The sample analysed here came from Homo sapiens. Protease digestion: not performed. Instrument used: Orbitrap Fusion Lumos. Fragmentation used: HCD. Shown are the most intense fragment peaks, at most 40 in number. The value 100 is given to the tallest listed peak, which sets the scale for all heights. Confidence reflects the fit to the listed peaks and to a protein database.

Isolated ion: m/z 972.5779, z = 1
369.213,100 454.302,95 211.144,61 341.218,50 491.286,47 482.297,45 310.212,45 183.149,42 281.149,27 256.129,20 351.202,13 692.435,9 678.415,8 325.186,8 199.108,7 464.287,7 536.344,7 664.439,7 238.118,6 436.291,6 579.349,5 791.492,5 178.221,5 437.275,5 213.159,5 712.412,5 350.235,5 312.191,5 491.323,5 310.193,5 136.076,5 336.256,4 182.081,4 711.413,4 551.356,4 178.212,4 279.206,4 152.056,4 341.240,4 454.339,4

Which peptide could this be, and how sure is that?
LPTGIPIVY
Probability correct: 99%

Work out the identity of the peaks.
Imm-Y = 136.076 | y1 = 182.081 | a2 = 183.149 | int(PT) = 199.108 | b2 = 211.144 | int(IV) = 213.159 | int(PTG-H2O) = 238.118 | int(PTG) = 256.129 | y2 = 281.149 | int(PIV) = 310.212 | b3 = 312.191 | a4 = 341.218 | b4-H2O = 351.202 | b4 = 369.213 | a5 = 454.302 | b5-H2O = 464.287 | b5 = 482.297 | y4 = 491.286 | a6 = 551.356 | b6 = 579.349 | a7 = 664.439 | b7 = 692.435